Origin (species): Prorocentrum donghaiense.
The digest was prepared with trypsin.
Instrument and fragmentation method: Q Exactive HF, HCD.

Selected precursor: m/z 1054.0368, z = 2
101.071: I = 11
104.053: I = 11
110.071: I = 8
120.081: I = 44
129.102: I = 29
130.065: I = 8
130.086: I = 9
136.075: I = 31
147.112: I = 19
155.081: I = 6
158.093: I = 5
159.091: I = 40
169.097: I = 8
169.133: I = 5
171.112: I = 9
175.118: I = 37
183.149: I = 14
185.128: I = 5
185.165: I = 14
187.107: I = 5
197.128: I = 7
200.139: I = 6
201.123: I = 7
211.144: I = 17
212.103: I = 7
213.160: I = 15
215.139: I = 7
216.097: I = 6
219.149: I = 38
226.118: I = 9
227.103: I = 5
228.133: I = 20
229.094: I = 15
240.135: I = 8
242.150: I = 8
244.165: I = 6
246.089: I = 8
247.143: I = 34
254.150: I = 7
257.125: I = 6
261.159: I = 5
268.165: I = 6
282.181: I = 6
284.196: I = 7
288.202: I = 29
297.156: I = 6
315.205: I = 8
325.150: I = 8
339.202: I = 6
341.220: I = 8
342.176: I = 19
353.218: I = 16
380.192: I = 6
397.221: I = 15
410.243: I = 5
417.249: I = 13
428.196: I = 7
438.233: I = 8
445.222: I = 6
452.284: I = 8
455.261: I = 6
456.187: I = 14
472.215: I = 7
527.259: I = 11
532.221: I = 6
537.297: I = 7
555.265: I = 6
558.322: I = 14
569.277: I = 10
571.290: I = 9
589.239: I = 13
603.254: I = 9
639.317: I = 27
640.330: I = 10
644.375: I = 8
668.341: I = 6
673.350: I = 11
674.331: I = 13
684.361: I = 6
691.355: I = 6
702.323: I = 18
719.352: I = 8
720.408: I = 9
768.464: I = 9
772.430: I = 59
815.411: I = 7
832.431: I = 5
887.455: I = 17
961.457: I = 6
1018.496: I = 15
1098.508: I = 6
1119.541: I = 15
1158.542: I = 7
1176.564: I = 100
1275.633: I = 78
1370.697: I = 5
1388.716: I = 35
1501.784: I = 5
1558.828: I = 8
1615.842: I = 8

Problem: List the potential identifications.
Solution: FVMNGGLIVGTMDGANIEIR
Certainty: very strong

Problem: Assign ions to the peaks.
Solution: y1 175.118, y2 288.202, y3 417.249, y5 644.375, y7 772.430, y8 887.455, y9 1018.496, y10 1119.541, y11 1176.564, y12 1275.633, y13 1388.716, y15 1558.828, y16 1615.842, b2 247.143, b7 719.352, b8 832.431, y1-NH3 158.093, y13-H2O 1370.697, b5-NH3 532.221, b6-NH3 589.239, b7-NH3 702.323, b8-NH3 815.411, a2 219.149, a7 691.355, int. GL 171.112, int. IV-CO 185.165, int. NI-CO 200.139, int. IV 213.160, int. NI 228.133, int. NGG 229.094, int. MN 246.089, int. GLI 284.196, int. GGLI 341.220, int. NGGL 342.176, immonium M 104.053, immonium F 120.081

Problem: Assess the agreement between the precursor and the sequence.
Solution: Theoretical m/z 1054.0374; mass error -0.5 ppm.

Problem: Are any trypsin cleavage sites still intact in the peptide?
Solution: Missed cleavages: none.

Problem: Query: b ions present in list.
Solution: b2, b7 and b8.

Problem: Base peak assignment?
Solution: mz=1176.564; ion=y11; description=the last 11 residues (GTMDGANIEIR), charge 1+